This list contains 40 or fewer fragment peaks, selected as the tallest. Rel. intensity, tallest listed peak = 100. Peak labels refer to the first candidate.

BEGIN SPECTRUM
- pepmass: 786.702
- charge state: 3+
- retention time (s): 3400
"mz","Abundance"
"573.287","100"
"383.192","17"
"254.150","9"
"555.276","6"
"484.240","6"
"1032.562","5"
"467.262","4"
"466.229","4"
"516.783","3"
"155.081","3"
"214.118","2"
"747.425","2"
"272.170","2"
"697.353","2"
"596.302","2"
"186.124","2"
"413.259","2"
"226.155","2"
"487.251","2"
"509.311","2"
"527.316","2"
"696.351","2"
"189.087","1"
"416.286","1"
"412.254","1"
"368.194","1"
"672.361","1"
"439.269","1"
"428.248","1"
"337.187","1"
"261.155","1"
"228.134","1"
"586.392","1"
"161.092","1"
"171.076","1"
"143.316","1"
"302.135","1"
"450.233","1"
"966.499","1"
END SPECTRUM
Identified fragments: 272.170 y2+, 747.425 y6+, 1032.562 y9+, 516.783 y9++, 696.351 y12++, 189.087 b2+, 171.076 b2-H2O+, 161.092 a2+
Likeliest peptide: STSTTNDM(+15.99)ITEEPTSPHQIPR 90%
Chemical formula: C96H156N28O39S | Calculated monoisotopic mass: 2357.0805 Da | Matched intensity: 8% | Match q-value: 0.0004 | Observed mass: 2357.084 Da | Termini: one end was not made by the enzyme

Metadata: Protein cleavage by trypsin. The technique used to fragment the peptides was HCD.